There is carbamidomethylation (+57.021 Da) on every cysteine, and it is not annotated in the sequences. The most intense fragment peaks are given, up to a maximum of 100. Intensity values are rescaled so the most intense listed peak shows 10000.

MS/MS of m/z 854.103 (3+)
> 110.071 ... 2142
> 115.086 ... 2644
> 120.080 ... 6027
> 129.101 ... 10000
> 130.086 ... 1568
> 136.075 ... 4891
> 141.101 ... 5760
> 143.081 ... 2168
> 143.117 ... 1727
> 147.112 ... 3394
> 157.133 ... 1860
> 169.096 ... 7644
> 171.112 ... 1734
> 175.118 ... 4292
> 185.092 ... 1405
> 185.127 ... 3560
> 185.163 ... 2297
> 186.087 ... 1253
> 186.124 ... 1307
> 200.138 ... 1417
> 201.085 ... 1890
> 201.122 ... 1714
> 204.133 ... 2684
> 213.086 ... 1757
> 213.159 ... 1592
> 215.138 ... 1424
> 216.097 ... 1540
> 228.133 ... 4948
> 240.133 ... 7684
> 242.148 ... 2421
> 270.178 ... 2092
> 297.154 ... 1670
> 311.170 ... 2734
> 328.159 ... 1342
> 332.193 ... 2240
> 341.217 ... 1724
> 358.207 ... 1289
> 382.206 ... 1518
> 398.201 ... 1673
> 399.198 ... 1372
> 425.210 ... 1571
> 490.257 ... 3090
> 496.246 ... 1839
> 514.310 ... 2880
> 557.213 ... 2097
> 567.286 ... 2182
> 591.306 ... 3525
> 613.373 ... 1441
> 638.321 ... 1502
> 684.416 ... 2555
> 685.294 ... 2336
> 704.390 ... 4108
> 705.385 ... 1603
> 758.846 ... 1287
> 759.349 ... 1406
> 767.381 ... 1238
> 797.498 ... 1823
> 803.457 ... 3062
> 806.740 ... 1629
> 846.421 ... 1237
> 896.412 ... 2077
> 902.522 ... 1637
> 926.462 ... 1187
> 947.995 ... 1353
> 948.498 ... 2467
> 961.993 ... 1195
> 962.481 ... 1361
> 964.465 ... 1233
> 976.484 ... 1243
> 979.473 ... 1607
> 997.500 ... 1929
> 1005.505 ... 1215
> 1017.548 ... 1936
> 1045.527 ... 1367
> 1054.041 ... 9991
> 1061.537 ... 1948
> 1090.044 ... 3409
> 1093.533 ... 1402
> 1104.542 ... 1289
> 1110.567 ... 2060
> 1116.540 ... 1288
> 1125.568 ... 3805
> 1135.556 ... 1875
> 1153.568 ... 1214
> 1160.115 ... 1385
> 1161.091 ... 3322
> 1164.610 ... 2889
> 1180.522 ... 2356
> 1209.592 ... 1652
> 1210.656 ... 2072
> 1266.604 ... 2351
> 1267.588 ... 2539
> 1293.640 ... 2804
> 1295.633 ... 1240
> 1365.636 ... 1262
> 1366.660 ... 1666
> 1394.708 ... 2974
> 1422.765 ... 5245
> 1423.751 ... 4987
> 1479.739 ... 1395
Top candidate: AAPAAGGAAAAEEKTEFDVVLTSAGAGK [0.99]
Formula: C110H178N30O40; Monoisotopic mass: 2559.2817 Da; Cleavages seen: 20 of 27; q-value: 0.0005
Annotated peaks: y1+ = 147.112, y2+ = 204.133, y4+ = 332.193, y6+ = 490.257, y7+ = 591.306, y8+ = 704.390, y9+ = 803.457, y10+ = 902.522, y11+ = 1017.548, y12+ = 1164.610, y14+ = 1394.708, y18++ = 926.462, y19++ = 961.993, y20++ = 997.500, y22++ = 1061.537, y23++ = 1090.044, y24++ = 1125.568, y25++ = 1161.091, y26++ = 1209.592, y26+++ = 806.740, b2+ = 143.081, b3+ = 240.133, b4+ = 311.170, b5+ = 382.206, b7+ = 496.246, b8+ = 567.286, b9+ = 638.321, y1-H2O+ = 129.101, y1-NH3+ = 130.086, y2-H2O+ = 186.124, y24-H2O++ = 1116.540, b21-H2O++ = 976.484, a2+ = 115.086, int. AGG = 186.087, int. SAG = 216.097, int. PAAG = 297.154, int. PAAGGA = 425.210, imm(F) = 120.080

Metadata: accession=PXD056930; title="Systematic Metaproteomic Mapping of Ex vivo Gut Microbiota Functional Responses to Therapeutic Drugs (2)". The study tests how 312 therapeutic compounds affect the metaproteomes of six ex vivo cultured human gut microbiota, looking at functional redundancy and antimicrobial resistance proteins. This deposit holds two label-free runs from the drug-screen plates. Sample details: organism: human gut metagenome; material: feces (ex vivo cultured gut microbiota). Cleaved with trypsin. Fragment spectra were generated by HCD and measured on Orbitrap Exploris 480.